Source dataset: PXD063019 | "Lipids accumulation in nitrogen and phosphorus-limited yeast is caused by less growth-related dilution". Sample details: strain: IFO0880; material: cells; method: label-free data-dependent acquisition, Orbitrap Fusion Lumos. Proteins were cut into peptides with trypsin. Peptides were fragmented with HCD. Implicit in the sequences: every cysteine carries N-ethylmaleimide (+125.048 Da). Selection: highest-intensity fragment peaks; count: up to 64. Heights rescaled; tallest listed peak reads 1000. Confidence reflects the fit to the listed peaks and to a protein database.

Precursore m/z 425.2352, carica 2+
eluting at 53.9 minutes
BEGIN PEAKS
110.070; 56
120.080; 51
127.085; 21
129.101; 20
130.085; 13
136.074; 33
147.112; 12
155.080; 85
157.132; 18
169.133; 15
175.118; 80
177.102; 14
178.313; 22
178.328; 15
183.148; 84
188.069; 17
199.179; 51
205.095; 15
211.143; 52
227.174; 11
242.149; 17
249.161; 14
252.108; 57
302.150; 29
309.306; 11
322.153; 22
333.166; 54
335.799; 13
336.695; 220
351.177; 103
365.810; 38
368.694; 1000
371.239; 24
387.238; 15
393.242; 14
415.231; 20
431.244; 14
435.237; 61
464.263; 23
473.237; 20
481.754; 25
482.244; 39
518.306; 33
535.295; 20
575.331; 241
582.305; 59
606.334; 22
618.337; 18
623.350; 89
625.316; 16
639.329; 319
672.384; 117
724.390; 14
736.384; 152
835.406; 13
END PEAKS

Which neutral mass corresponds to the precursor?
M = (m/z − 1.00728) × 2 = 848.456 Da.

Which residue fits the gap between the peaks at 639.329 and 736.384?
They sit 97.055 apart, and that matches proline (P) (residue mass 97.053).

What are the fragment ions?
[(175.12, "y1"), (322.15, "y2"), (435.24, "y3"), (582.31, "y4"), (639.33, "y5"), (736.38, "y6"), (368.69, "y6++"), (211.14, "b2"), (415.23, "b4"), (371.24, "y3-CH4SO"), (518.31, "y4-CH4SO"), (575.33, "y5-CH4SO"), (672.38, "y6-CH4SO"), (336.70, "y6-CH4SO++"), (183.15, "a2"), (387.24, "a4"), (127.09, "PG-CO internal"), (155.08, "PG internal"), (177.10, "GF-CO internal"), (205.10, "GF internal"), (302.15, "PGF internal"), (120.08, "immonium F")]

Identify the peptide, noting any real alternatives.
LPGFLM(+15.99)R (prob. 0.99)

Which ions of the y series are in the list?
y1, y2, y3, y4, y5 and y6.

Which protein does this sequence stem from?
RHTO0S16e04104g1_1 (RHTO0S_16e04104g, A0A061BJY7, Rhodotorula toruloides), residues 94 to 100; number of other genes with the same peptide: 3.

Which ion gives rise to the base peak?
m/z 368.694: y6++, the last 6 residues (PGFLMR), charge 2+.

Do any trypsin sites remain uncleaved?
No site was missed.